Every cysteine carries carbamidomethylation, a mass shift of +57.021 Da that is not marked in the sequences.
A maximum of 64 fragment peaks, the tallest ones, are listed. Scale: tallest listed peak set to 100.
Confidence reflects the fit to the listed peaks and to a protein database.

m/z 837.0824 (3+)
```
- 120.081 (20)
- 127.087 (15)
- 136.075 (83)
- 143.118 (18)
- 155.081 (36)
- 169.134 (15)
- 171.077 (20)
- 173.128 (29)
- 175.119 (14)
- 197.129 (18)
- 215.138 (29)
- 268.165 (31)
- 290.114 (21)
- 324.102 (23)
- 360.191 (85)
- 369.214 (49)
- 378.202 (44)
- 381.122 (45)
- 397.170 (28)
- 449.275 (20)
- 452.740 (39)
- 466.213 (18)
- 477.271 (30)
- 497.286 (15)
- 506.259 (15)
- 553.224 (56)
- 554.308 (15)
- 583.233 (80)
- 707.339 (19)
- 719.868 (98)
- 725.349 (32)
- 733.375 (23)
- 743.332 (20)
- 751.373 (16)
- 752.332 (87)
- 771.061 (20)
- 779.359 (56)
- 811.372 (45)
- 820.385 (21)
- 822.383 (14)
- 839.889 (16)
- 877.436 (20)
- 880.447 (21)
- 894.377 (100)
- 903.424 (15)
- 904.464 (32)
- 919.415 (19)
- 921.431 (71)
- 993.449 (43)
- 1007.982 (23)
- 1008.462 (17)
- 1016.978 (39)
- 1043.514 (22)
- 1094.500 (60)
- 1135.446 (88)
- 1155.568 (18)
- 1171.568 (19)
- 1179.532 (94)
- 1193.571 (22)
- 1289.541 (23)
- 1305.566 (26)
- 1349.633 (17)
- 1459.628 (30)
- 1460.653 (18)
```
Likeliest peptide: ITYVPVTGGPPSM(+15.99)VTVDGTDTETR, probability 0.90
Elemental formula: C107H173N27O40S | Error: +8.0 ppm | Intensity explained: 34% | Cleavages seen: 12 of 23 | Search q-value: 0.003 | Measured neutral mass: 2508.225 Da
Assignments:
- y1, 175.119
- y4, 506.259
- y7, 779.359
- y8, 894.377
- y9, 993.449
- y10, 1094.500
- y11, 1193.571
- y15^2+, 811.372
- y16^2+, 839.889
- y20^2+, 1016.978
- b2, 215.138
- b3, 378.202
- b4, 477.271
- y20-18^2+, 1007.982
- y20-17^2+, 1008.462
- b2-18, 197.129
- b3-18, 360.191
- a4, 449.275
- Y immonium, 136.075

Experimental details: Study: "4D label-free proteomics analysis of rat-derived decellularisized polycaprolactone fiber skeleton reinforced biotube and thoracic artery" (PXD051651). The specimen is from Rattus norvegicus. The study profiles the proteins in two decellularized rat-derived scaffolds to judge their capacity to induce vascular regeneration as vascular grafts. It compares a decellularized polycaprolactone fiber skeleton reinforced biotube with decellularized thoracic artery using label-free proteomics. Decellularized scaffolds trypsin-digested; peptides separated on EASY-nLC 1000 nano-UHPLC, NSI ionization, analysed label-free (4D) on Orbitrap Exploris 480. Cleaved with trypsin. Ion dissociation was performed by HCD.